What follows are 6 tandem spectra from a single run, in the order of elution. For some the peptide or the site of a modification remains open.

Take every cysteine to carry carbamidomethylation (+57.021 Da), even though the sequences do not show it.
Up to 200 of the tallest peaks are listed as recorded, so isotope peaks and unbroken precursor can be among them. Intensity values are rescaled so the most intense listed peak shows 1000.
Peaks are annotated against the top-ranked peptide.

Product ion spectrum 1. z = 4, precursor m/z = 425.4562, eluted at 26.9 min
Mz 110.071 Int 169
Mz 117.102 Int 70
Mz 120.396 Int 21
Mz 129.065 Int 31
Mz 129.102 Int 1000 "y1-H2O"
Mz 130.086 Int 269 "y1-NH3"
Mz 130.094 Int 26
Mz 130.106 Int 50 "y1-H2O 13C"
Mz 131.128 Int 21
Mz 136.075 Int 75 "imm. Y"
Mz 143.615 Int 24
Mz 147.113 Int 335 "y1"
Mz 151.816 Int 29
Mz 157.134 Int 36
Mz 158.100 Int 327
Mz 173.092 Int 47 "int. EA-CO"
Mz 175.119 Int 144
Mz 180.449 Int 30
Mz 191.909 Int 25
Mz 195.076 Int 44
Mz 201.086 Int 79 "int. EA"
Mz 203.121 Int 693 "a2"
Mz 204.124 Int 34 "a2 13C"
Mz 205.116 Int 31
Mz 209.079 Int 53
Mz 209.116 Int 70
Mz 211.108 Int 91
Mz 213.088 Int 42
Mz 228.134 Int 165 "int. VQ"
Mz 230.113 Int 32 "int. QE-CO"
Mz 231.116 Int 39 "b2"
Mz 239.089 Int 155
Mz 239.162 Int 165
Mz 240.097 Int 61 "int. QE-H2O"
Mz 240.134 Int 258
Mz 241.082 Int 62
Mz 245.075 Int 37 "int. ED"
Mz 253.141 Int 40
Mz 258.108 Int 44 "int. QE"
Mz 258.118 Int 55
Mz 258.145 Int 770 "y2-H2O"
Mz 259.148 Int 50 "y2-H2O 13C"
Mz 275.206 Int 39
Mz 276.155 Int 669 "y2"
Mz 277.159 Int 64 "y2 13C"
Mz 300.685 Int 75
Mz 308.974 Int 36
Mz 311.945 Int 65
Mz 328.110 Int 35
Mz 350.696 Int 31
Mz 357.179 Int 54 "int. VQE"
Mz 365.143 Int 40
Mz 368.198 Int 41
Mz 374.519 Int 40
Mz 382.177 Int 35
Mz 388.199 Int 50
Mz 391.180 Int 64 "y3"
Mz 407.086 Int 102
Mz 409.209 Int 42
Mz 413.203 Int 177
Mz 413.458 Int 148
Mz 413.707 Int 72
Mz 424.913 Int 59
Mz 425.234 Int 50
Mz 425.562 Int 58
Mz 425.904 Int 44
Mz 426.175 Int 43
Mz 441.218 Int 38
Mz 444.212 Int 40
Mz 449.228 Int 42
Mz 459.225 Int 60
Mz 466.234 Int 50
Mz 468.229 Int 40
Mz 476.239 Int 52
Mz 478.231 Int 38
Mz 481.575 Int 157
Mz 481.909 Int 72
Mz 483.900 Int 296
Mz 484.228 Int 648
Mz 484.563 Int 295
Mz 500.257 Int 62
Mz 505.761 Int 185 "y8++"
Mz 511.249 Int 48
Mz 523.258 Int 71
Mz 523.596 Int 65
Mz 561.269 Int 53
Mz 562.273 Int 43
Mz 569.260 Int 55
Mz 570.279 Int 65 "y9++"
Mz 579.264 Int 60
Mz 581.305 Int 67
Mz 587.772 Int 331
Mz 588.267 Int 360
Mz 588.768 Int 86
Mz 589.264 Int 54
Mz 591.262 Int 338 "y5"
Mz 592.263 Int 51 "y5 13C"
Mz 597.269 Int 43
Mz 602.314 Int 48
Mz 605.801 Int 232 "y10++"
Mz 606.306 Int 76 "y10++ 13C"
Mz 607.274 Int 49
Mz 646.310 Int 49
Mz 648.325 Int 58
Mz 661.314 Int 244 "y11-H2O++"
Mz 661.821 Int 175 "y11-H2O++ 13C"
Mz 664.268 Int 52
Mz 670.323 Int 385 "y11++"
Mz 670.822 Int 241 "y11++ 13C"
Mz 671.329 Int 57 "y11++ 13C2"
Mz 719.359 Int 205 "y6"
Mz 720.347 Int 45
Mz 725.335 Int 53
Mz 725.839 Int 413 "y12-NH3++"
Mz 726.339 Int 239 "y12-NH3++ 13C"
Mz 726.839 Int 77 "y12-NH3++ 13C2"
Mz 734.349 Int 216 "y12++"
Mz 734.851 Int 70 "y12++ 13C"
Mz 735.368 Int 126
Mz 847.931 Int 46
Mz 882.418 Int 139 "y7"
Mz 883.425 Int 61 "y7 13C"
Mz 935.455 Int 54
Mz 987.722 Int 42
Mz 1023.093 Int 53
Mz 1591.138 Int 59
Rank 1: MVQEAEKYKAEDEK selected as M+1 0.90
Elemental formula: C72H116N18O27S | Order not shown by the fragments: M1-V2, A10-E11

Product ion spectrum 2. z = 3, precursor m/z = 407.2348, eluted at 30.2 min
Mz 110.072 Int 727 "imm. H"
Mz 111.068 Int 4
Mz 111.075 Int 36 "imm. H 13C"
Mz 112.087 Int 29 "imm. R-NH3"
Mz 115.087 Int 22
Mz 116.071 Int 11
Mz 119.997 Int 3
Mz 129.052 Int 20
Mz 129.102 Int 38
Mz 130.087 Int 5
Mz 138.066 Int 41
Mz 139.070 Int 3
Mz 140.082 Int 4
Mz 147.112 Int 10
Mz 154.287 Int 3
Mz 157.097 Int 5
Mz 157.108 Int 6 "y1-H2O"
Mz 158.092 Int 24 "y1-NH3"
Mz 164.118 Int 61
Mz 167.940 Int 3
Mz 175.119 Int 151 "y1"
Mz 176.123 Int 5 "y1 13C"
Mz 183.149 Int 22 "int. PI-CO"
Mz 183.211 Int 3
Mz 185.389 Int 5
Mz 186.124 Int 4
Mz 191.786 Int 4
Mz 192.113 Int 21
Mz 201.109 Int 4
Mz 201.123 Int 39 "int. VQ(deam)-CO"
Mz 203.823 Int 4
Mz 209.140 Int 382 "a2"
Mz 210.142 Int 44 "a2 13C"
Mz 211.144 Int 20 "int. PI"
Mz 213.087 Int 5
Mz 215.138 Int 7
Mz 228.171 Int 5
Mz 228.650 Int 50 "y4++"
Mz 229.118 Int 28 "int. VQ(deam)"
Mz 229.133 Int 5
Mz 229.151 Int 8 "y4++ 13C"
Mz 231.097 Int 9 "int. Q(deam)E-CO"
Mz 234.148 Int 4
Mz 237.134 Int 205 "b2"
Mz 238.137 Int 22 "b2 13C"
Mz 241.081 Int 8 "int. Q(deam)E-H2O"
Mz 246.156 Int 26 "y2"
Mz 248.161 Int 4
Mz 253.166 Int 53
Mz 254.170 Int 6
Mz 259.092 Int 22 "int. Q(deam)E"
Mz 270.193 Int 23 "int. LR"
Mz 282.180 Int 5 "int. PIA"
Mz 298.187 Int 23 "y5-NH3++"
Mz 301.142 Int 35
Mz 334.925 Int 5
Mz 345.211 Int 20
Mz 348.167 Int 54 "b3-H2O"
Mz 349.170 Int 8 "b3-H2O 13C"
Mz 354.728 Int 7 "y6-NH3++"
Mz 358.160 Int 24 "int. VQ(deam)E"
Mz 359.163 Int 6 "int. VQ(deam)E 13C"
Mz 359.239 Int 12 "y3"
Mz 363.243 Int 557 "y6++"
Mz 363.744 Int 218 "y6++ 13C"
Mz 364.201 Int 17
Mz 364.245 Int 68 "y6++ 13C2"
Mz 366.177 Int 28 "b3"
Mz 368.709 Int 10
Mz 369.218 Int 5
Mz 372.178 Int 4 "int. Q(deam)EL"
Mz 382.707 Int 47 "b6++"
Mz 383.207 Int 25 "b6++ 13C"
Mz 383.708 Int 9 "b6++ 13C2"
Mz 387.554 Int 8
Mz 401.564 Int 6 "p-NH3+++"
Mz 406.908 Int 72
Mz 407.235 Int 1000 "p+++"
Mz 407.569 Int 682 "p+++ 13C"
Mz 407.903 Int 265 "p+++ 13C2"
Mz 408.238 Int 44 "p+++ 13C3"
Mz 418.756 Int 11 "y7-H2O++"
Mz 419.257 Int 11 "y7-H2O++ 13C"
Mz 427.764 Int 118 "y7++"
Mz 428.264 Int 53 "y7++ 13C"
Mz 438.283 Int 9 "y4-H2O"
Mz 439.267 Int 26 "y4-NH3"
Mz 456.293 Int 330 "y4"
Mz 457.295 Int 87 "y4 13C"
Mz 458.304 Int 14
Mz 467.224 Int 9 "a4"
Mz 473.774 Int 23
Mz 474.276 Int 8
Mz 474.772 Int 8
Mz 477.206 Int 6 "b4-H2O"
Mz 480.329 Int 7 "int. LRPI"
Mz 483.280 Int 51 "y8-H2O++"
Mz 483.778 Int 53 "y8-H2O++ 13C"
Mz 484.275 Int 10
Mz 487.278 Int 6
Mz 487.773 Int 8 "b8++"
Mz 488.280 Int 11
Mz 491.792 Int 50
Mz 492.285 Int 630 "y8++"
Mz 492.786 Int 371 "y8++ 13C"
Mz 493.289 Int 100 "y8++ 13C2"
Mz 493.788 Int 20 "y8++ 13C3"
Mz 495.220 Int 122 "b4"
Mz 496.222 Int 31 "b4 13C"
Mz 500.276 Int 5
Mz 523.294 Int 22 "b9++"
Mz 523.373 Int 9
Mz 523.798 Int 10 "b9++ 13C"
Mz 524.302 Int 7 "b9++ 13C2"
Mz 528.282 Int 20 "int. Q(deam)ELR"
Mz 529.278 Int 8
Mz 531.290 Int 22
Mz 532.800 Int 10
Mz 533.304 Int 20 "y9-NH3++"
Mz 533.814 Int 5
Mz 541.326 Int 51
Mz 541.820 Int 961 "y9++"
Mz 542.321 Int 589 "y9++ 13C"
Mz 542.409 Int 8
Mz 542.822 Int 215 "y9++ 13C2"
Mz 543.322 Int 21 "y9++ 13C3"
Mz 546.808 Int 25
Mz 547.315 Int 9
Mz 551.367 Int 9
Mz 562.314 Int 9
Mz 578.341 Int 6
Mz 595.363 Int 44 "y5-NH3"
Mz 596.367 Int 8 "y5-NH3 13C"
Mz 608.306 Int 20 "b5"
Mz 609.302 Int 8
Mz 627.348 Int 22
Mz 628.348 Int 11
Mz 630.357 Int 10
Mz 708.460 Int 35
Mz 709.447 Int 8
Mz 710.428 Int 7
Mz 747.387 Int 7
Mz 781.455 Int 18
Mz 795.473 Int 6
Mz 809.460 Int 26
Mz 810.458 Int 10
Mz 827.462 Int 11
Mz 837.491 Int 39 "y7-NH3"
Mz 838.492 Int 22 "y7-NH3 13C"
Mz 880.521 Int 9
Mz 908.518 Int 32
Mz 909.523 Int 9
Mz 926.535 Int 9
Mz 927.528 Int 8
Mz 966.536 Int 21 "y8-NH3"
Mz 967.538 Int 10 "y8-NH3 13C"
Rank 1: HVQ(deam)ELRPIAR 0.99
Elemental formula: C53H90N18O15 | Order not shown by the fragments: none

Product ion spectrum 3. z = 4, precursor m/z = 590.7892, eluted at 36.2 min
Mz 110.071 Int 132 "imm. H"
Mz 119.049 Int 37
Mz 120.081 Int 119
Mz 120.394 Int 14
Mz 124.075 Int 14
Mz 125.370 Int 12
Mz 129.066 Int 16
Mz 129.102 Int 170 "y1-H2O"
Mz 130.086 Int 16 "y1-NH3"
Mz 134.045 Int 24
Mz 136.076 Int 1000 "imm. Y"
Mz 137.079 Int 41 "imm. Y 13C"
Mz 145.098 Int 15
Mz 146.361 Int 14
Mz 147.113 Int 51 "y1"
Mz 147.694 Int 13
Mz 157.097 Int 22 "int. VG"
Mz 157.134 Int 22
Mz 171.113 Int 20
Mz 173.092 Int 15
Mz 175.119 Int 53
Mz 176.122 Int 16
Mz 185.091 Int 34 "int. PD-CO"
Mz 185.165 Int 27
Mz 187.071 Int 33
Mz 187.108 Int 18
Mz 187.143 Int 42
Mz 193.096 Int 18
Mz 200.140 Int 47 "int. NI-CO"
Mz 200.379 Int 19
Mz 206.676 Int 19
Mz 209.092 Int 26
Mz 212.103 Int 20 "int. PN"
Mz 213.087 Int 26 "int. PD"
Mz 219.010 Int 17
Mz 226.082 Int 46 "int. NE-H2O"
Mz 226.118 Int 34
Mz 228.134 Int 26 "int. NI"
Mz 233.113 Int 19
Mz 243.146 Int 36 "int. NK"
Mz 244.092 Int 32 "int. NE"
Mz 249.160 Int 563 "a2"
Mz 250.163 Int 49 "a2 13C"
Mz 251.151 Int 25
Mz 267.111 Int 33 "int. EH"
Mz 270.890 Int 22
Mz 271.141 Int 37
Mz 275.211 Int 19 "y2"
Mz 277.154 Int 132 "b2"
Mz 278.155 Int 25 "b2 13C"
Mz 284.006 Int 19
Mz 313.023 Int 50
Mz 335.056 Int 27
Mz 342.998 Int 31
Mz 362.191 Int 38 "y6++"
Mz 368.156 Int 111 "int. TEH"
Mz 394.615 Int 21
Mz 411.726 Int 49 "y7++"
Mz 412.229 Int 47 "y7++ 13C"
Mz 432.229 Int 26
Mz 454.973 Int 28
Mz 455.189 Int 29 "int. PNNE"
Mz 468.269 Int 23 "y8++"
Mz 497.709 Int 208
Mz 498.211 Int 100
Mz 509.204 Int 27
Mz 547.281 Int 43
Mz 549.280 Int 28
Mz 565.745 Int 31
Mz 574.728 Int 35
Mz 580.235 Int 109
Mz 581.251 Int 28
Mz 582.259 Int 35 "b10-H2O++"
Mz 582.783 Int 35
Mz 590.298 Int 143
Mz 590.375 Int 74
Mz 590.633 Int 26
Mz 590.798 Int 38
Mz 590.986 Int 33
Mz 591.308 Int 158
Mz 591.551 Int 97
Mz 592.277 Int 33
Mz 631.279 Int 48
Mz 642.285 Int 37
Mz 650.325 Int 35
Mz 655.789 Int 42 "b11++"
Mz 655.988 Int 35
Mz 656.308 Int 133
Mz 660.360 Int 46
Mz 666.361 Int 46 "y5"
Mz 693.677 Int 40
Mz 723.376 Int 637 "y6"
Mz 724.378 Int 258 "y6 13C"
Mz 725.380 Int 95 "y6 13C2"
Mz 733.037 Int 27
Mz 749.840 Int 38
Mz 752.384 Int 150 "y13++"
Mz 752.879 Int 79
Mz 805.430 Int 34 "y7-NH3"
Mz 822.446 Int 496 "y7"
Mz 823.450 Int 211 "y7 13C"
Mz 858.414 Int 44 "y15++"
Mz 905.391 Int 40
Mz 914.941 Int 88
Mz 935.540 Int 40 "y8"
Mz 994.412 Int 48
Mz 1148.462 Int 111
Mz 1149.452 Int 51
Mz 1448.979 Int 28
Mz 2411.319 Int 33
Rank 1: YLTEHPDPNNENIVGYNNKK selected as M+1 0.90
Elemental formula: C103H155N29O35 | Order not shown by the fragments: Y1-L2, T3-H5, P6-D7, P8-E11, Y16-N18

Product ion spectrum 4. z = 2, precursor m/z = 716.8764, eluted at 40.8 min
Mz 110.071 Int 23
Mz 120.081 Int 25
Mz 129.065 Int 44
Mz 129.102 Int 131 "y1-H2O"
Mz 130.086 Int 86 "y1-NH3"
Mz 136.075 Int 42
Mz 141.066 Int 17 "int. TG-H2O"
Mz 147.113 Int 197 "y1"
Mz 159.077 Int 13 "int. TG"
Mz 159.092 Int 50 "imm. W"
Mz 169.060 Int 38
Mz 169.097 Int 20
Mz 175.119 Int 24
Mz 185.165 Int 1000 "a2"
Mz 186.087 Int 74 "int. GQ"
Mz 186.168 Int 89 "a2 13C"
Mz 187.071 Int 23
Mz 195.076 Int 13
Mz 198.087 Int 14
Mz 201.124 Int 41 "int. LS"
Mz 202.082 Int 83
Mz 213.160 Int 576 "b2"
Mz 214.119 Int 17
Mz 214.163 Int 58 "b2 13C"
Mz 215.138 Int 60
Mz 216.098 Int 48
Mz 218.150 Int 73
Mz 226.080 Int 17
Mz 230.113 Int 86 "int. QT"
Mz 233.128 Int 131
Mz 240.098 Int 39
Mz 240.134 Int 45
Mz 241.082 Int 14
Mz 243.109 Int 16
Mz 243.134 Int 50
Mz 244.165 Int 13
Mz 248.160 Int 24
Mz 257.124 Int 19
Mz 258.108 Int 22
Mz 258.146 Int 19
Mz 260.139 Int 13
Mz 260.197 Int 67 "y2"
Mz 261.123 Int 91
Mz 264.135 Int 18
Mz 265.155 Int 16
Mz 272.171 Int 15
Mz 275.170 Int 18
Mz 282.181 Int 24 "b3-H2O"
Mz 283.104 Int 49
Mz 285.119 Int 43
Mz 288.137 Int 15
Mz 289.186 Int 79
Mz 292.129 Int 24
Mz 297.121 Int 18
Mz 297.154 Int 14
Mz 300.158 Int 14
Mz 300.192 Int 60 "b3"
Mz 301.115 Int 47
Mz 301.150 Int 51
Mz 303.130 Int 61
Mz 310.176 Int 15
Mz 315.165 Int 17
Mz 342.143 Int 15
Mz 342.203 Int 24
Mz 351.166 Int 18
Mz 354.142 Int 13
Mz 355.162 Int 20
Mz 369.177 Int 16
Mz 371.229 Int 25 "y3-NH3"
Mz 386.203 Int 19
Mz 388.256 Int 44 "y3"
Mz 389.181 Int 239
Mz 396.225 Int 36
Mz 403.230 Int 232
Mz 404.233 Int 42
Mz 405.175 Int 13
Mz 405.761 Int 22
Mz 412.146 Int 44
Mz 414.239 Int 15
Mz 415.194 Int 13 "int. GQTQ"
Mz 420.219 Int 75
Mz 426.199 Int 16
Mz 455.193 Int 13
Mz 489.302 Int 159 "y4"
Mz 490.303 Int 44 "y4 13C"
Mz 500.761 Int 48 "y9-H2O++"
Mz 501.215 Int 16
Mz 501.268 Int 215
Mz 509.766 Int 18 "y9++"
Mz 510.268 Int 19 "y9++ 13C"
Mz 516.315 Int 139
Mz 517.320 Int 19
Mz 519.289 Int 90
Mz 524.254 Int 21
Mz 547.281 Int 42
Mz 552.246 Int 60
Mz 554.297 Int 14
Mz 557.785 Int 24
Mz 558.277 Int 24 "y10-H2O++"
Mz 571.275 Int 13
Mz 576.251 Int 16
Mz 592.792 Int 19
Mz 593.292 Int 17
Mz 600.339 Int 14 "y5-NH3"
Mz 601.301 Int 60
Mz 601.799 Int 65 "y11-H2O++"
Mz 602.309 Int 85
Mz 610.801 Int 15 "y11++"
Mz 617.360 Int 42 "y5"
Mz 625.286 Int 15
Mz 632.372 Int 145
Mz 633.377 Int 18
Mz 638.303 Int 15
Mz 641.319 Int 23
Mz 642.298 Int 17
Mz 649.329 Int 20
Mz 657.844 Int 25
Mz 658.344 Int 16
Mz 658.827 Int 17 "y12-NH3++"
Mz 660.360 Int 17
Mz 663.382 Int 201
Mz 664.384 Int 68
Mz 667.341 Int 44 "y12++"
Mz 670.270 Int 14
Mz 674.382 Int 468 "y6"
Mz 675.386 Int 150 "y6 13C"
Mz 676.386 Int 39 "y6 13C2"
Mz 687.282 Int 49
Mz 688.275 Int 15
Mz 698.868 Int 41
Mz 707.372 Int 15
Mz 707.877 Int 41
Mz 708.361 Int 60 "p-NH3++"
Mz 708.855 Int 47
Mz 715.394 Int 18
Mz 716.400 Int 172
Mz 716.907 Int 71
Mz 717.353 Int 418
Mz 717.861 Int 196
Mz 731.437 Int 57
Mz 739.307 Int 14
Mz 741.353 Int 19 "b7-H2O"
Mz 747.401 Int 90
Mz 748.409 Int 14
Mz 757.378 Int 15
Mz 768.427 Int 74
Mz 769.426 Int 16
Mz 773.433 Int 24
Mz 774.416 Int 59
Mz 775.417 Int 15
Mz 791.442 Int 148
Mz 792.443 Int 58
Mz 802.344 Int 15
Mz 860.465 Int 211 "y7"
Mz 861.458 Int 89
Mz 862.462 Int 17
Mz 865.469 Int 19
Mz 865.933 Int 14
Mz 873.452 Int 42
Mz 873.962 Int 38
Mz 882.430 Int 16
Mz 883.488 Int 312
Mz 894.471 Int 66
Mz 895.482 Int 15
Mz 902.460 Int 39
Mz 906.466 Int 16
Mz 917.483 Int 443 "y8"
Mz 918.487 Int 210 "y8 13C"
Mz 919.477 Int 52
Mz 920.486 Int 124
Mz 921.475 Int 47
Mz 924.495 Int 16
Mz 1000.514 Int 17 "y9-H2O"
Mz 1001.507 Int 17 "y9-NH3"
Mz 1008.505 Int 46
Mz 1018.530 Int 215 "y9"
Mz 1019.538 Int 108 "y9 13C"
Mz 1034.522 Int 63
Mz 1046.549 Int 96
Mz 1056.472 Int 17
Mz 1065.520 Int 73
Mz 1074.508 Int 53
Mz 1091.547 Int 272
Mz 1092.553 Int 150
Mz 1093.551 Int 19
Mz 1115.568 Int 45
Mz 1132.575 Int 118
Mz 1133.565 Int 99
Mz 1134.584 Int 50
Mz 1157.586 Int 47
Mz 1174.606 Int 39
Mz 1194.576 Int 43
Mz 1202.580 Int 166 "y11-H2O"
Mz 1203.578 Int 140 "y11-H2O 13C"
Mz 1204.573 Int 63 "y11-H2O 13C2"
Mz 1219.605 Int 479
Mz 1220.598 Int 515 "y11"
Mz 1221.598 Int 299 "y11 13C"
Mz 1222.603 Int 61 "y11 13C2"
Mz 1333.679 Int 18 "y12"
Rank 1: VLSN(deam)TGWGQTQIK 0.55; VLSNTGWGQTQIK selected as M+1 0.45
The extra dalton could be deamidation or an isotope peak.
Probable second peptide in the scan: VLEGNEQFINAAK, 2+, precursor 716.88. Ions: 218.150 = y2 | 289.186 = y3 | 342.203 = b3 | 403.230 = y4 | 516.315 = y5 | 663.382 = y6 | 791.442 = y7 | 920.486 = y8 | 1034.522 = y9 | 1091.547 = y10

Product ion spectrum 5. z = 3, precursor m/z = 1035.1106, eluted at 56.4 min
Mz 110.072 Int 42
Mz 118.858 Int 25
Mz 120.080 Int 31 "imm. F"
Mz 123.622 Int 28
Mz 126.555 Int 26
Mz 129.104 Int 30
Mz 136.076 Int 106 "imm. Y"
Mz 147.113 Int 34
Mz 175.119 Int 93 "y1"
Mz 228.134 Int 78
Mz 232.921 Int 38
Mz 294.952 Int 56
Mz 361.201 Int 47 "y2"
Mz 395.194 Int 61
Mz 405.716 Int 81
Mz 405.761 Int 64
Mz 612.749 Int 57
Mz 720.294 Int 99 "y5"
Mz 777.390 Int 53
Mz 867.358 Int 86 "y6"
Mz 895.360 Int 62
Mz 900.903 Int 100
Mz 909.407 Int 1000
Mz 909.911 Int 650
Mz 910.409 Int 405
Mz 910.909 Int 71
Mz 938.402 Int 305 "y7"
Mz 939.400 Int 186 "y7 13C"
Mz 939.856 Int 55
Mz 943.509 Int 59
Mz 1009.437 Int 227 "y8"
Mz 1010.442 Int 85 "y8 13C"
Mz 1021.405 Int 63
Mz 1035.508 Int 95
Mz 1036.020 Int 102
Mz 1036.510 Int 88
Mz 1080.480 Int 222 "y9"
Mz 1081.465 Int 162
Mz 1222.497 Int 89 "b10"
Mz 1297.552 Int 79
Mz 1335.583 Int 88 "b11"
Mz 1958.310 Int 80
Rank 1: TGDQEERQDYINLDESEAAAFDDEWR selected as M+1 0.85
Elemental formula: C130H188N36O53 | Order not shown by the fragments: T1-Y10, N12-E17, D22-E24

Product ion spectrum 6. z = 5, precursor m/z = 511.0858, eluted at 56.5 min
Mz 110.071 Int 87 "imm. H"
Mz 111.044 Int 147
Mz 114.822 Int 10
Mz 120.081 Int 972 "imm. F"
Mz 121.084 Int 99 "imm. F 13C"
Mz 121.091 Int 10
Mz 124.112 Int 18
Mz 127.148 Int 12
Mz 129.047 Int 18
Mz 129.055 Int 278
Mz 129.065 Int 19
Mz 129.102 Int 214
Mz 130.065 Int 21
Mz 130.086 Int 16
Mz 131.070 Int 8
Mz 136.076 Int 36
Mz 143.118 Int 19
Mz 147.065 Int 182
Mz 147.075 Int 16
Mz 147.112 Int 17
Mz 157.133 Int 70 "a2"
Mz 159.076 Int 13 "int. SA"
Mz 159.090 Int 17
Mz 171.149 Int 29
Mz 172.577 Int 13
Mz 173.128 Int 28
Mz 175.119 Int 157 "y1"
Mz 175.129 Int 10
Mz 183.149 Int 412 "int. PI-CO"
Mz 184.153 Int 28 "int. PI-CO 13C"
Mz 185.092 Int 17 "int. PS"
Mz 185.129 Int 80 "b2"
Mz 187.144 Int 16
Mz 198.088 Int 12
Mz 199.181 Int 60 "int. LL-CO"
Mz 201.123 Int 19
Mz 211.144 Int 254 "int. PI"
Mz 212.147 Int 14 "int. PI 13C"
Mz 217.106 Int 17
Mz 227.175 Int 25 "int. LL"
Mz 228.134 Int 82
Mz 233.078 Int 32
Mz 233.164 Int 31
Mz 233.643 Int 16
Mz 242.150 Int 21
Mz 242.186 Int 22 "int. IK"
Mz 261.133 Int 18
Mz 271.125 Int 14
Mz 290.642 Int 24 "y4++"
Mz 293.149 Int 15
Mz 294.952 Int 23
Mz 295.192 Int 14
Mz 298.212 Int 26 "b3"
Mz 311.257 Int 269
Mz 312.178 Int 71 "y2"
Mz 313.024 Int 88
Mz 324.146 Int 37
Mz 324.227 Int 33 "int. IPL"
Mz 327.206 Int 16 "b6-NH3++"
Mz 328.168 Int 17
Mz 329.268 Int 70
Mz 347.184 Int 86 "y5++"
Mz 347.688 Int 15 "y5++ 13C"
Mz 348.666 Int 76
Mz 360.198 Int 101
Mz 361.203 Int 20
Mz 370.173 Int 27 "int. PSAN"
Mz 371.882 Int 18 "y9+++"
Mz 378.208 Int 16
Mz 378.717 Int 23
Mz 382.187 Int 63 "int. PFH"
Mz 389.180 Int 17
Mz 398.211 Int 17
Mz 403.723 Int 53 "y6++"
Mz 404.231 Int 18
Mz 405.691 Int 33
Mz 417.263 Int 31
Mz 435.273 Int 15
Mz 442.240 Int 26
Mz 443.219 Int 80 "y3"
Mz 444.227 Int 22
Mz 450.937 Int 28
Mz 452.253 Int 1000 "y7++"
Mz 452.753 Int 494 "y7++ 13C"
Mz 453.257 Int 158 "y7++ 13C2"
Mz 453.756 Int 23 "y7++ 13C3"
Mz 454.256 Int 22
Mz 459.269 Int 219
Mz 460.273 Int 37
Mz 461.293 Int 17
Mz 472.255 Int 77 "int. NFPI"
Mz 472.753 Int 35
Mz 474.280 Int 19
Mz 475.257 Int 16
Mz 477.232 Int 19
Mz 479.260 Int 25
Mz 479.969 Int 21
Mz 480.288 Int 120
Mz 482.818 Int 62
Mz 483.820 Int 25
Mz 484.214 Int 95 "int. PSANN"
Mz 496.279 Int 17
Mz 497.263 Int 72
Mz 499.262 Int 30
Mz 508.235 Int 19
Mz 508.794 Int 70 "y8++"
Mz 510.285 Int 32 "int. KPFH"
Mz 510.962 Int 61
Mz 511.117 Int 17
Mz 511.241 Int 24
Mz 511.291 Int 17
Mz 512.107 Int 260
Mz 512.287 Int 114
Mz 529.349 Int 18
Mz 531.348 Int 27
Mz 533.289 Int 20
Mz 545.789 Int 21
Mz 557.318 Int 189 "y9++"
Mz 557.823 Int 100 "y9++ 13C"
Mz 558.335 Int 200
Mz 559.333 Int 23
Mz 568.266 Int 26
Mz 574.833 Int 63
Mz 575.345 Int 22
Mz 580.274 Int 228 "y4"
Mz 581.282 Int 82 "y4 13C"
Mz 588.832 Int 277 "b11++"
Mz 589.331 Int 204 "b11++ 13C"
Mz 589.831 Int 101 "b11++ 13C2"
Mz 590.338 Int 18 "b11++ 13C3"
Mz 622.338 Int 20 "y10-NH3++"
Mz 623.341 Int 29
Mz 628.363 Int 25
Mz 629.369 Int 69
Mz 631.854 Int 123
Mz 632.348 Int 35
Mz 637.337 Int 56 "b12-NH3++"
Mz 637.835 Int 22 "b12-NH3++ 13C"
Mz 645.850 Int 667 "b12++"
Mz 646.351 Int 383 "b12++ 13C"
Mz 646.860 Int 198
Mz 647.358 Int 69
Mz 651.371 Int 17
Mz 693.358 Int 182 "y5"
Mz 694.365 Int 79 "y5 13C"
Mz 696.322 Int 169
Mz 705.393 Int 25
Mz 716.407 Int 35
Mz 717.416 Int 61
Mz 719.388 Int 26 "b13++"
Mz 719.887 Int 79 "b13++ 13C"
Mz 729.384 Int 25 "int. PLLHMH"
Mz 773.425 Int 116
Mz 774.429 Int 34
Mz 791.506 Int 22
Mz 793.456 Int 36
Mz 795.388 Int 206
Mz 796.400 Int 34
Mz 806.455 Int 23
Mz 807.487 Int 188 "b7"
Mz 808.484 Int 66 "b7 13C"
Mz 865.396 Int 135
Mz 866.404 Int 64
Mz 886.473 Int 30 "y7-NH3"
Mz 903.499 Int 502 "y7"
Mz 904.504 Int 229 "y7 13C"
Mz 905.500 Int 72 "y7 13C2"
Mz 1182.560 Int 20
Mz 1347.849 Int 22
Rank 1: LAIKPFHPSANNFPIPLLHMHR selected as M+1 0.90
Elemental formula: C120H184N34O26S | Order not shown by the fragments: L1-A2, K4-H7, P8-N11

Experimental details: The biological source of the sample is Homo sapiens. Proteins were cut into peptides with trypsin. Fragmentation was carried out by HCD.